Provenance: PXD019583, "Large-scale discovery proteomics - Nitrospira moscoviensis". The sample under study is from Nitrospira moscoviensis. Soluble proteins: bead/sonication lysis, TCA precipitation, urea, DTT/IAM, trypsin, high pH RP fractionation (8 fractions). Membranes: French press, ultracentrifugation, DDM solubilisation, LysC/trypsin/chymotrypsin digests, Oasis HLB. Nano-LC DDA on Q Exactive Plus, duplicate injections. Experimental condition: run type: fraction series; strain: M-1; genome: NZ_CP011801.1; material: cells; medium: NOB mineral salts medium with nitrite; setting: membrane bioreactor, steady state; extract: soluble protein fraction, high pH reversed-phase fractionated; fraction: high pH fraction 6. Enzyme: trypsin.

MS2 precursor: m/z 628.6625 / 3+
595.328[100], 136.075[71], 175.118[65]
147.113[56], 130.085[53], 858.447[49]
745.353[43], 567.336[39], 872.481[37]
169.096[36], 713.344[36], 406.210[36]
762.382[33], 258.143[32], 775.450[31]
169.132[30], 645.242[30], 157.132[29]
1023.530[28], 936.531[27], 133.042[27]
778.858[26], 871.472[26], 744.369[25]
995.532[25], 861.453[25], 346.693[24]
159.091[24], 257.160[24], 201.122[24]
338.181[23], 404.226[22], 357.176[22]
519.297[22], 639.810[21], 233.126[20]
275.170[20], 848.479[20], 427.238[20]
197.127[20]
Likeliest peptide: VNGRPAPPSFVQDLMQK
Est. probability: 99%
PTMs: none
Elemental formula: C83H134N24O24S
Precursor mass error: -3.5 ppm
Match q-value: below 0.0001
Observed mass: 1882.966 Da
Residues the ladder does not order: V1-R4, P5-A6, P8-F10, Q12-D13
Peak labels:
y1 147.113
y2 275.170
y3 406.210
y4 519.297
y6 762.382
y7 861.453
b4 427.238
b6 595.328
b7++ 346.693
b10 1023.530
y1-NH3 130.085
y2-H2O 257.160
y2-NH3 258.143
y6-H2O 744.369
y6-NH3 745.353
b7-NH3++ 338.181
b9-H2O 858.447
a6 567.336
a10 995.532
int(PA) 169.096
int(QDL) 357.176